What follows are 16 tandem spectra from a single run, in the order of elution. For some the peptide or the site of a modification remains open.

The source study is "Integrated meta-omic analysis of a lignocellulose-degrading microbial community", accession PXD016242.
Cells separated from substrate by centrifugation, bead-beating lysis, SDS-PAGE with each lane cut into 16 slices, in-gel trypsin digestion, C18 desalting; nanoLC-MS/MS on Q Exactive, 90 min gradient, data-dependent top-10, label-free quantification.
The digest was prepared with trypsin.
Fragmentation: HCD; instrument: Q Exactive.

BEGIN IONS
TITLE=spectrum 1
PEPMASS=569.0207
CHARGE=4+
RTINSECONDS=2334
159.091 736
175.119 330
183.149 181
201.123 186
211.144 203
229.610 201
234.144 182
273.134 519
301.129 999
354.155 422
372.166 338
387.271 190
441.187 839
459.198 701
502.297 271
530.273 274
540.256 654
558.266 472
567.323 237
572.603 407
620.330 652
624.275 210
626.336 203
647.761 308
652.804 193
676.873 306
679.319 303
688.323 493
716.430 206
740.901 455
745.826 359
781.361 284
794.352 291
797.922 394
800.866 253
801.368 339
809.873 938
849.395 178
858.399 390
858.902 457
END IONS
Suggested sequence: HYASVPGWASAEVIFSEGLSK with a potassium ion in place of a proton (+37.956 Da) (unlocalised), 90%
Observed mass: 2272.054 Da
Ion assignments: 301.129 (b2), 809.873 (y15++), 441.187 (b4-H2O), 159.091 (immonium W), 459.198 (b4), 540.256 (b5-H2O), 620.330 (y6), 273.134 (a2), 688.323 (y13++), 558.266 (b5), 858.902 (y16++ isotope), 354.155 (b3-H2O), 858.399 (y16++), 801.368 (y15-NH3++), 372.166 (b3), 647.761 (b12++), 679.319 (y13-H2O++), 781.361 (y14++), 530.273 (a5), 800.866 (y15-H2O++), 652.804 (y12++), 201.123 (internal LS), 234.144 (y2), 849.395 (y16-H2O++)

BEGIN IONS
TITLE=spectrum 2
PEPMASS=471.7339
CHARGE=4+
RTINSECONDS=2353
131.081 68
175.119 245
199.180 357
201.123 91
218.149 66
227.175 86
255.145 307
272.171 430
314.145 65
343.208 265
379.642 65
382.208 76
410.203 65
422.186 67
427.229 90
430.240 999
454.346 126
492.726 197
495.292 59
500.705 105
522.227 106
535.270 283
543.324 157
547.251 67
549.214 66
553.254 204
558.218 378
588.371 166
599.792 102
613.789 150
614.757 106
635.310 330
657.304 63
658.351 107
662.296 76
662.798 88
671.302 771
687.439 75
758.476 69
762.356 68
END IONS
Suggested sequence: LISGSFGGINLEDISAPR with a calcium ion in place of two protons (+37.947 Da) (unlocalised), 35%
Observed mass: 1882.906 Da
Ion assignments: 430.240 (y4), 272.171 (y2), 199.180 (a2), 255.145 (y2-NH3), 343.208 (y3), 175.119 (y1), 543.324 (y5), 658.351 (y6), 201.123 (internal IS), 227.175 (b2)

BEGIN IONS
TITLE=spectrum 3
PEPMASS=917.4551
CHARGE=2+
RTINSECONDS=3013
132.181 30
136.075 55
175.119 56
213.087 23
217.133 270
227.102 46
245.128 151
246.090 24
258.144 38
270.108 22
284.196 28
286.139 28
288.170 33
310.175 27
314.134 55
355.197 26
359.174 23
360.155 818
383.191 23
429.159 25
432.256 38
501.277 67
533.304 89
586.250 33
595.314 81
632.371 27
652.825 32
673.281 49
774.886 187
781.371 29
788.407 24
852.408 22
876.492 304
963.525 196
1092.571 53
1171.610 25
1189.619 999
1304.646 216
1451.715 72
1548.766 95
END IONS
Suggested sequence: N(deam)GIPFDPESPFVTSGIR, 95%
Observed mass: 1832.896 Da
Ion assignments: 1189.619 (y11), 360.155 (internal PFD), 876.492 (y8), 217.133 (internal PF-CO), 1304.646 (y12), 963.525 (y9), 774.886 (y14++), 245.128 (internal PF), 1548.766 (y14), 533.304 (y5), 595.314 (y11++), 1451.715 (y13), 175.119 (y1), 314.134 (internal PES), 1092.571 (y10), 673.281 (internal PFDPES), 227.102 (internal PE), 258.144 (a3), 432.256 (y4), 586.250 (internal PFDPE), 652.825 (y12++), 286.139 (b3), 632.371 (y6), 355.197 (a4), 429.159 (internal DPES), 1171.610 (y11-H2O), 383.191 (b4), 213.087 (internal DP)

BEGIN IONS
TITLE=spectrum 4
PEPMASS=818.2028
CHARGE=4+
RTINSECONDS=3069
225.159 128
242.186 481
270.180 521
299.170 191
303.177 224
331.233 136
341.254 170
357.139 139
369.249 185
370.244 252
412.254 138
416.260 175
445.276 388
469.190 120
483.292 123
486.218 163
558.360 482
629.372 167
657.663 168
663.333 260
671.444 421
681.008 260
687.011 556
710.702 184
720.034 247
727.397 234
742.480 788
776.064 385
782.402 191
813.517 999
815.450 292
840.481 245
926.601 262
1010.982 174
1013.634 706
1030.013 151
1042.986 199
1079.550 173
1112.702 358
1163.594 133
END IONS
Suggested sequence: LKQELDIPVFHDDQ(deam)HGTAVVVLAAIINALK selected as M+1, 60% / LKQELDIPVFHDDQHGTAVVVLAAIINALK selected as M+2, 30%
Observed mass: 3268.782 Da (M+1 peak)
Ion assignments for the leading candidate: 813.517 (y8), 742.480 (y7), 270.180 (internal AVV), 558.360 (y5), 242.186 (b2), 671.444 (y6), 445.276 (y4), 926.601 (y9), 370.244 (b3), 840.481 (b7), 727.397 (b6), 299.170 (internal INA), 369.249 (internal AVVV), 486.218 (internal QELD), 412.254 (internal AIIN), 331.233 (y3), 1163.594 (b21-NH3++), 225.159 (b2-NH3)

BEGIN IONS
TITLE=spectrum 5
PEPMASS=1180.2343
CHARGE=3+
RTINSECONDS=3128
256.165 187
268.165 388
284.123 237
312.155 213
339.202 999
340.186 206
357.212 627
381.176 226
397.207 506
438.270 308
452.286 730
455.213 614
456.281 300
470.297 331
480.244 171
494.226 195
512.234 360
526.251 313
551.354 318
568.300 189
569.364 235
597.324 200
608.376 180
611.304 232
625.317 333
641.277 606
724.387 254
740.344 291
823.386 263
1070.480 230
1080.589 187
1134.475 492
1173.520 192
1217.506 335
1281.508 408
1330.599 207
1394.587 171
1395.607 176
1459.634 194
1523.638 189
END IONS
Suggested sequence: no confident match
Observed mass: 3537.681 Da

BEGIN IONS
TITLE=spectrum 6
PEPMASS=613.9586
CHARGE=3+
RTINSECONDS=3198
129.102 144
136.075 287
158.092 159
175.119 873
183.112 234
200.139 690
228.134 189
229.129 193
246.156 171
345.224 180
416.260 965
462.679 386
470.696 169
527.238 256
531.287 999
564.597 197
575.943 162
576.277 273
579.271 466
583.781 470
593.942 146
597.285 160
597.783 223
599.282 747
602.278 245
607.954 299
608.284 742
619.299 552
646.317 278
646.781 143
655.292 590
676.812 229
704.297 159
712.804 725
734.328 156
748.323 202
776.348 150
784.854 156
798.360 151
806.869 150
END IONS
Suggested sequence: NLQYFYTLIDDAVAR plus a calcium ion in place of two protons (+37.947 Da), site not determined, 40%
Observed mass: 1838.854 Da
Ion assignments: 531.287 (y5), 416.260 (y4), 175.119 (y1), 608.284 (prec-NH3+++), 200.139 (a2), 607.954 (prec-H2O+++), 136.075 (immonium Y), 576.277 (y14+++ isotope), 229.129 (y2-NH3), 228.134 (b2), 345.224 (y3), 246.156 (y2), 575.943 (y14+++), 158.092 (y1-NH3), 734.328 (y12-NH3++), 798.360 (y13-NH3++), 806.869 (y13++)

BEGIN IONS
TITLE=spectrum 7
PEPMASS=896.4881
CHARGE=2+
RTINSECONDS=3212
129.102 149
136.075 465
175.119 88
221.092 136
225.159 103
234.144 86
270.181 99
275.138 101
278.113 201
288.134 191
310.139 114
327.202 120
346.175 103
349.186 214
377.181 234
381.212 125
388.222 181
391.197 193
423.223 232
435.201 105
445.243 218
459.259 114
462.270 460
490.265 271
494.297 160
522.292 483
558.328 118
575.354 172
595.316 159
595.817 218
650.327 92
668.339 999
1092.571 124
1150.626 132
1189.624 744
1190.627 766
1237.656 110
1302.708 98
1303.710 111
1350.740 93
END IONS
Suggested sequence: LGYGVLPPDLVPW(kyn)FSK, 40%
Observed mass: 1790.962 Da
Ion assignments: 668.339 (y5), 1190.627 (y10 isotope), 1189.624 (y10), 522.292 (internal PPDLV), 136.075 (immonium Y), 462.270 (a5), 490.265 (b5), 377.181 (internal GYGV), 423.223 (internal LPPD), 595.817 (y10++ isotope), 278.113 (internal GYG), 391.197 (b4), 595.316 (y10++), 129.102 (y1-H2O), 381.212 (y3), 1092.571 (y9), 310.139 (internal PPD), 1303.710 (y11 isotope), 435.201 (internal PW(kyn)F), 270.181 (internal GVL), 1302.708 (y11), 650.327 (y5-H2O), 234.144 (y2)

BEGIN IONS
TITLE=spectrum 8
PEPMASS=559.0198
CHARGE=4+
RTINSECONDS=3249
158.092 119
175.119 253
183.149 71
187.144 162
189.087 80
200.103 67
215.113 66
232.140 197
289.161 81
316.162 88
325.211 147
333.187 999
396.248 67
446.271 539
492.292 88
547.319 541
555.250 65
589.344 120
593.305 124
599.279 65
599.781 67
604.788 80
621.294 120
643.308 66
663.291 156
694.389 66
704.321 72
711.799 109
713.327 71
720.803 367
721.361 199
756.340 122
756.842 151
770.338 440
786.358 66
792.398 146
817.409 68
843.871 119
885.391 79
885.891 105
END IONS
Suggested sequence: DTDKPFLMPIEDVFTITGR and a potassium ion in place of a proton (+37.956 Da), position not fixed by the fragments, 90%
Observed mass: 2232.050 Da
Ion assignments: 333.187 (y3), 547.319 (y5), 446.271 (y4), 770.338 (b13++), 720.803 (b12++), 175.119 (y1), 232.140 (y2), 663.291 (b11++), 158.092 (y1-NH3), 843.871 (b14++), 711.799 (b12-H2O++), 885.891 (b15-NH3++), 316.162 (y3-NH3), 189.087 (a2), 885.391 (b15-H2O++), 704.321 (b6), 817.409 (b7), 643.308 (y11++), 694.389 (y6), 215.113 (y2-NH3)

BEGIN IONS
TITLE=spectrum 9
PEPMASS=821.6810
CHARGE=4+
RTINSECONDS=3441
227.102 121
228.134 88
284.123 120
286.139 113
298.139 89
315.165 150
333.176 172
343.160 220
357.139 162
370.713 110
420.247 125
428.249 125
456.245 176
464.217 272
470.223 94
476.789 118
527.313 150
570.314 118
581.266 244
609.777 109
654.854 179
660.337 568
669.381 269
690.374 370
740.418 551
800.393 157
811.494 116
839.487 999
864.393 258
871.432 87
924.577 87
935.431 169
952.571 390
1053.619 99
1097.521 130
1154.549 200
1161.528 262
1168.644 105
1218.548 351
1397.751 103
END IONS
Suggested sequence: RWNLVAVITDGTAVLGLGDIGPEAGM(ox)PVMEGK selected as M+1, 90%
Observed mass: 3282.695 Da (M+1 peak)
Ion assignments: 839.487 (b7), 660.337 (y6), 740.418 (b6), 952.571 (b8), 690.374 (b13-H2O++), 1218.548 (y12), 464.217 (y4), 669.381 (b5), 1161.528 (y11), 864.393 (y8), 581.266 (y11++), 343.160 (internal GLGD), 1154.549 (y12-CH4SO), 654.854 (b12-H2O++), 333.176 (y3), 935.431 (y9), 800.393 (y8-CH4SO), 315.165 (y3-H2O), 527.313 (b9++), 1097.521 (y11-CH4SO), 420.247 (b7++), 227.102 (internal PE), 284.123 (internal GPE), 570.314 (b4), 476.789 (b8++), 811.494 (a7), 286.139 (internal LGD), 370.713 (b6++), 609.777 (y12++), 1168.644 (b10), 1397.751 (b13), 1053.619 (b9), 298.139 (internal PEA), 228.134 (internal NL), 924.577 (a8), 871.432 (y9-CH4SO)

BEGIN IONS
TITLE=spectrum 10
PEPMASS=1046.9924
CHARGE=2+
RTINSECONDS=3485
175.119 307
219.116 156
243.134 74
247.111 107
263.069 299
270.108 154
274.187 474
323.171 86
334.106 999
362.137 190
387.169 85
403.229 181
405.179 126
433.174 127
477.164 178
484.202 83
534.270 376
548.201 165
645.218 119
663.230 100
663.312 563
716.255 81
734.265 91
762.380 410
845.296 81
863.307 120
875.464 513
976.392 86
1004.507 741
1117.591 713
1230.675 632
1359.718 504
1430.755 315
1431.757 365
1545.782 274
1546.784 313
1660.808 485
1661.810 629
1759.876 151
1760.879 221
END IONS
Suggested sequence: ADM(ox)VDDAELIELVEMEVR, 75%
Observed mass: 2091.970 Da
Ion assignments: 334.106 (b3), 1004.507 (y8), 1117.591 (y9), 1230.675 (y10), 1661.810 (y14 isotope), 663.312 (y5), 875.464 (y7), 1359.718 (y11), 1660.808 (y14), 274.187 (y2), 762.380 (y6), 534.270 (y4), 1431.757 (y12 isotope), 1430.755 (y12), 1546.784 (y13 isotope), 175.119 (y1), 263.069 (internal DM(ox)), 1545.782 (y13), 1760.879 (y15 isotope), 362.137 (internal DM(ox)V), 403.229 (y3), 477.164 (internal DM(ox)VD), 548.201 (b5), 219.116 (internal M(ox)V-CO), 270.108 (b3-CH4SO), 1759.876 (y15), 433.174 (b4), 405.179 (a4), 863.307 (b8), 645.218 (b6-H2O), 247.111 (internal M(ox)V), 663.230 (b6), 734.265 (b7), 976.392 (b9), 484.202 (b5-CH4SO), 845.296 (b8-H2O), 716.255 (b7-H2O), 243.134 (internal EL)

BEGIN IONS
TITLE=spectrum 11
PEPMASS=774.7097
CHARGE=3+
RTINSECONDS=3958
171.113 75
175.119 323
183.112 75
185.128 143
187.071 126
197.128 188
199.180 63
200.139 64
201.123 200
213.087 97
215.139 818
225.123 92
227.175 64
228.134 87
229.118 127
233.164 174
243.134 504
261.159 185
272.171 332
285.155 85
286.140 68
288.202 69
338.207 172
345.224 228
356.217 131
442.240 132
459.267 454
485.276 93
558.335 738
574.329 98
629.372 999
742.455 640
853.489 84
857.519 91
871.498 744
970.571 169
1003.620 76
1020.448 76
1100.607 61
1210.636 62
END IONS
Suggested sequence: EILFAPDVVGEEVELAVNGLR and an iron(III) ion in place of three protons (+52.911 Da), position not fixed by the fragments, 90%
Observed mass: 2321.107 Da
Ion assignments: 629.372 (y6), 215.139 (a2), 871.498 (y8), 558.335 (y5), 742.455 (y7), 243.134 (b2), 459.267 (y4), 175.119 (y1), 345.224 (y3), 201.123 (internal EV-CO), 261.159 (internal LF), 233.164 (internal LF-CO), 338.207 (b3-H2O), 970.571 (y9), 185.128 (internal LA), 442.240 (y4-NH3), 356.217 (b3), 229.118 (internal EV), 187.071 (internal GE), 485.276 (b4-H2O), 225.123 (b2-H2O), 285.155 (internal AVN), 853.489 (y8-H2O), 171.113 (internal AV), 288.202 (y2), 286.140 (internal VGE), 227.175 (internal IL), 199.180 (internal IL-CO), 1210.636 (y11-H2O)

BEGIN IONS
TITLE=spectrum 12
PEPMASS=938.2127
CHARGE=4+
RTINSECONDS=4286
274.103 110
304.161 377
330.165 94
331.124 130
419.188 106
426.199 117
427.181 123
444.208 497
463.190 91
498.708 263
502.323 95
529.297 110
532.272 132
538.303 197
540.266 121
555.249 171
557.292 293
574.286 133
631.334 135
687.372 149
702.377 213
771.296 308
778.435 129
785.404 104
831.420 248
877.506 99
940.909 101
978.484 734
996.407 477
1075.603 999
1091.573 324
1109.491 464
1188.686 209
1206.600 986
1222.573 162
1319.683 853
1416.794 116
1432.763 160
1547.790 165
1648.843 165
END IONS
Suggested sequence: M(ox)EEHLDPGALLGTADSMNFGASADILPTVFEILEK selected as M+2, 80%
Observed mass: 3748.822 Da (M+2 peak)
Ion assignments: 1075.603 (y9), 996.407 (b9), 1109.491 (b10), 771.296 (b6), 498.708 (b9++), 1188.686 (y10), 538.303 (y9++), 555.249 (b10++), 1222.573 (b11), 687.372 (internal PTVFEI), 574.286 (internal PTVFE), 778.435 (y6), 1416.794 (y12), 274.103 (internal ADS), 529.297 (y9-H2O++), 940.909 (b18-H2O++), 877.506 (y7), 502.323 (y4), 463.190 (b8++)

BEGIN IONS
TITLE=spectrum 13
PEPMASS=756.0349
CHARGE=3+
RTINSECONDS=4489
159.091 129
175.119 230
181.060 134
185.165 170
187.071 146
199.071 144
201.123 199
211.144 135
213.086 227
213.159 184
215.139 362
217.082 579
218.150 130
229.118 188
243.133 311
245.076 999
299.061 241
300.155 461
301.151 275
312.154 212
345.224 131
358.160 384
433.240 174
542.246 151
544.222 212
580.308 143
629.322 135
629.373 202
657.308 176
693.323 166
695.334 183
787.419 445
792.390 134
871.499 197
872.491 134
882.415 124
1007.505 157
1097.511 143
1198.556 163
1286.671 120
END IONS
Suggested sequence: DEIADIIGQITTN(deam)WDFNTAK, 70% / DEIADIIGQ(deam)ITTNWDFNTAK, 20%
Observed mass: 2265.083 Da
Ion assignments for the leading candidate: 245.076 (b2), 217.082 (a2), 300.155 (internal IAD), 358.160 (b3), 544.222 (b5), 201.123 (y2-NH3), 695.334 (y6), 657.308 (b6), 433.240 (y4), 580.308 (y5), 218.150 (y2), 159.091 (immonium W)

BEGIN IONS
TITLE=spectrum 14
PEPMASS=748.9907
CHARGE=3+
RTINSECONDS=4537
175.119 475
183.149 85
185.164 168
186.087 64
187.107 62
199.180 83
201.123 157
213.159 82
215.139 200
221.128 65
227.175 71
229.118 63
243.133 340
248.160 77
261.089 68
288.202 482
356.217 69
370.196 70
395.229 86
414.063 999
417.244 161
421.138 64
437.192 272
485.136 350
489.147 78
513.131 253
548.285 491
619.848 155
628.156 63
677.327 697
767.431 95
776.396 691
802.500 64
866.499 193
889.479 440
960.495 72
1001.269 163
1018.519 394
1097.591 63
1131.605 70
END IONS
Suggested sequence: C(triox)DM(ox)VDDEELLELVEMEIR, 90%
Observed mass: 2243.950 Da
Ion assignments: 414.063 (b3), 677.327 (y5), 776.396 (y6), 548.285 (y4), 288.202 (y2), 175.119 (y1), 889.479 (y7), 1018.519 (y8), 485.136 (a4), 243.133 (internal EL), 513.131 (b4), 215.139 (internal EL-CO), 185.164 (internal LV-CO), 1001.269 (b8), 417.244 (y3), 201.123 (internal VE-CO), 199.180 (internal LL-CO), 213.159 (internal LV), 489.147 (internal DDEE), 227.175 (internal LL), 1131.605 (y9), 356.217 (internal ELL), 261.089 (internal EM), 229.118 (internal VE), 628.156 (b5)

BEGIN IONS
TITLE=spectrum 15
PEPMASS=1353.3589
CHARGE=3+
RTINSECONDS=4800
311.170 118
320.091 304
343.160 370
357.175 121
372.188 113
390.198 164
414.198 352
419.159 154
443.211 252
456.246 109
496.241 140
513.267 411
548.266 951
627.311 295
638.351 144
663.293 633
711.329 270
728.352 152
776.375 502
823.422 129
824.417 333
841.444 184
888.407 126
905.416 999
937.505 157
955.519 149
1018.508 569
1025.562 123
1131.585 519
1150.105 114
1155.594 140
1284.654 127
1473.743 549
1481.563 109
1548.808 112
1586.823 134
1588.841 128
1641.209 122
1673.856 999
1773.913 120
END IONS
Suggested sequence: AVDNVNNIIAEEIIGMDVFDQVGIDKLLIELDGTENK selected as M+1, 20% / AVDNVN(deam)NIIAEEIIGMDVFDQVGIDKLLIELDGTENK, 15% / AVDNVNN(deam)IIAEEIIGMDVFDQVGIDKLLIELDGTENK, 10% / AVDN(deam)VNNIIAEEIIGMDVFDQVGIDKLLIELDGTENK, 10%
Observed mass: 4057.055 Da (M+1 peak)
Ion assignments for the leading candidate: 905.416 (y8), 548.266 (y5), 663.293 (y6), 1018.508 (y9), 1131.585 (y10), 776.375 (y7), 343.160 (internal DQV), 443.211 (internal IAEE), 390.198 (y3), 372.188 (y3-H2O)

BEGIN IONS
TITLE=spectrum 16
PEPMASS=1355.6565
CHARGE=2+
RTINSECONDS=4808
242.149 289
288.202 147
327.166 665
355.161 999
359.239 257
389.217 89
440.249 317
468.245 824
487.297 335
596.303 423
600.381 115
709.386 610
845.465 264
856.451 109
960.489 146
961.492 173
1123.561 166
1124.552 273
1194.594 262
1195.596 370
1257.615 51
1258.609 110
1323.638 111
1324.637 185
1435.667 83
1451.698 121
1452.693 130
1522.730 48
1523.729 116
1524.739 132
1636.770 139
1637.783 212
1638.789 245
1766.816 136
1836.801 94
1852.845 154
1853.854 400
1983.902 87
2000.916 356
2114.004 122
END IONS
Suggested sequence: QAGVIQLFSEN(deam)AQEAYDNMIQAIR, 50% / QAGVIQLFSENAQ(deam)EAYDNMIQAIR, 40%
Observed mass: 2709.298 Da
Ion assignments for the leading candidate: 1853.854 (y16), 1195.596 (y10 isotope), 2000.916 (y17), 487.297 (y4), 845.465 (y7), 1194.594 (y10), 359.239 (y3), 1638.789 (y14 isotope), 1637.783 (y14), 961.492 (y8 isotope), 1123.561 (y9), 288.202 (y2), 960.489 (y8), 1766.816 (y15), 1452.693 (y12 isotope), 2114.004 (y18), 1451.698 (y12), 600.381 (y5), 1323.638 (y11), 1836.801 (y16-NH3), 389.217 (internal QLF), 1983.902 (y17-NH3), 1522.730 (y13)